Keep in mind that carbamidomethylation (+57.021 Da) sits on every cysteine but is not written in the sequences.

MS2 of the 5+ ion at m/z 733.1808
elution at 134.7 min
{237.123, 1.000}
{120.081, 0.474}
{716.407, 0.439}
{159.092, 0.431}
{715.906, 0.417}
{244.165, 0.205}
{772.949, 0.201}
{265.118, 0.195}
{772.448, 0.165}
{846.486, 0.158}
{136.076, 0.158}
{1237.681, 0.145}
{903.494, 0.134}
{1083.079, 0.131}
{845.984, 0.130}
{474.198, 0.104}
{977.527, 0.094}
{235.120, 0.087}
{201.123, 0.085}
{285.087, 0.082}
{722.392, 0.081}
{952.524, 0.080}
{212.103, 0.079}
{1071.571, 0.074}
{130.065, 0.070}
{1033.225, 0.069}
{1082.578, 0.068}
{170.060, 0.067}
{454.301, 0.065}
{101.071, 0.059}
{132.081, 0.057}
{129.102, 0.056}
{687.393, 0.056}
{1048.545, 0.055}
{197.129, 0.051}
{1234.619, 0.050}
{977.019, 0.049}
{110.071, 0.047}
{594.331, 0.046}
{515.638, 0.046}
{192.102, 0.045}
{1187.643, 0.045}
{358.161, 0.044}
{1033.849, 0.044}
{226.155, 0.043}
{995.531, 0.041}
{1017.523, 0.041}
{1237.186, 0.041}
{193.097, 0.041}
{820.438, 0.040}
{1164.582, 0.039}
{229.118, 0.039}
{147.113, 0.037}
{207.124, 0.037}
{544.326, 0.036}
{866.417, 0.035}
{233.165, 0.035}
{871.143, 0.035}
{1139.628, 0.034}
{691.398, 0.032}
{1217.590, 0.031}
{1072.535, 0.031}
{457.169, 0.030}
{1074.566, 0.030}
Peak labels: {"147.113": "y1", "244.165": "y2", "454.301": "y4", "687.393": "y12++", "715.906": "y13++", "772.448": "y14++", "845.984": "y15++", "903.494": "y16++", "1082.578": "y19++", "1237.186": "y22++", "265.118": "b2", "129.102": "y1-H2O", "226.155": "y2-H2O", "237.123": "a2", "197.129": "internal PV", "201.123": "internal DL-CO", "207.124": "internal PH-CO", "212.103": "internal PN", "229.118": "internal DL", "235.120": "internal PH", "358.161": "internal DLE", "474.198": "internal PNFD", "544.326": "internal PHPVL", "110.071": "H immonium", "120.081": "F immonium", "136.076": "Y immonium", "159.092": "W immonium", "716.407": "y13++ isotope", "772.949": "y14++ isotope", "846.486": "y15++ isotope", "1083.079": "y19++ isotope"}
Best hit: TYWDLEFPHPVLPNFDFIGGLHCRPAKPLPK
Assignment confidence: 90%
Calculated monoisotopic mass: 3660.8704 Da
Matched intensity: 75%
Bond coverage: 11 of 30
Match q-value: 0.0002
Species: Mus musculus
Neutral mass: 3660.868 Da
Order not fixed by the main ion series: T1-Y2, W3-H9, P10-L12, P13-F15, G20-K27, P28-L29

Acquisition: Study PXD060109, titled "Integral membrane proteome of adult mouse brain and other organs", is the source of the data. Sampled organism(s): Mus musculus. Sample details: genotype: wild type; material: intestine; extract: integral membrane fraction (carbonate-extracted); time: adult. Peptides were generated by digestion with trypsin.